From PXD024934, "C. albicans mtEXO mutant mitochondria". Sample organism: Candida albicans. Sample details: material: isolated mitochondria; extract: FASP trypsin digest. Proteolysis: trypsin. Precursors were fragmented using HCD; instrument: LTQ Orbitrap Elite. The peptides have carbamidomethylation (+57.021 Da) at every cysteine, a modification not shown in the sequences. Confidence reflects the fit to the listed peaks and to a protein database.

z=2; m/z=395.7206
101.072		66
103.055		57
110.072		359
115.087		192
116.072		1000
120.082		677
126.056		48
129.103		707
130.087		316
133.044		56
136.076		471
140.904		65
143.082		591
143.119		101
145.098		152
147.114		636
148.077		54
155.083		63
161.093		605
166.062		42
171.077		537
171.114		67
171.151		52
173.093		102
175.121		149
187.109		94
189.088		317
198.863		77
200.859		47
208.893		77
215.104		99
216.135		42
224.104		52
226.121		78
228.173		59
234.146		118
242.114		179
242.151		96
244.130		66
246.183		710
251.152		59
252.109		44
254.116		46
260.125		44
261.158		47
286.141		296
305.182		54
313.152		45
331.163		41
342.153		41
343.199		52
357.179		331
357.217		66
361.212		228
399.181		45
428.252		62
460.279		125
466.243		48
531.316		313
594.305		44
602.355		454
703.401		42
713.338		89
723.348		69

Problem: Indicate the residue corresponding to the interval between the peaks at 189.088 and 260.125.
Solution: Taking the difference yields 71.037, in agreement with alanine (A), residue mass 71.037.

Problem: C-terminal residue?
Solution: Lysine, written K.

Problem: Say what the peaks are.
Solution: 147.114 is y1 +K, 246.183 is y2 +V, 361.212 is y3 +D, 460.279 is y4 +V, 531.316 is y5 +A, 602.355 is y6 +A, 703.401 is y7 +T, 189.088 is b2 +ST, 260.125 is b3 +A, 331.163 is b4 +A, 129.103 is y1-H2O, 130.087 is y1-NH3, 228.173 is y2-H2O, 343.199 is y3-H2O, 171.077 is b2-H2O, 242.114 is b3-H2O, 313.152 is b4-H2O, 161.093 is a2, 226.121 is internal-TAA-H2O, 242.151 is internal-AAV, 244.130 is internal-TAA, 286.141 is internal-AVD, 357.179 is internal-AAVD

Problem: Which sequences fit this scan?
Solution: STAAVDVK
Conf.: confident, 99%

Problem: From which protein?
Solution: Mitochondrial outer membrane protein porin (POR1, P83781), residues 25 to 32.

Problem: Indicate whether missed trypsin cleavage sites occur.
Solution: It has none.

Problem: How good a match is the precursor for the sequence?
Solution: Referenced to the computed m/z of 395.7189, the error is +4.3 ppm.

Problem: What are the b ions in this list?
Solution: b2, b3 and b4.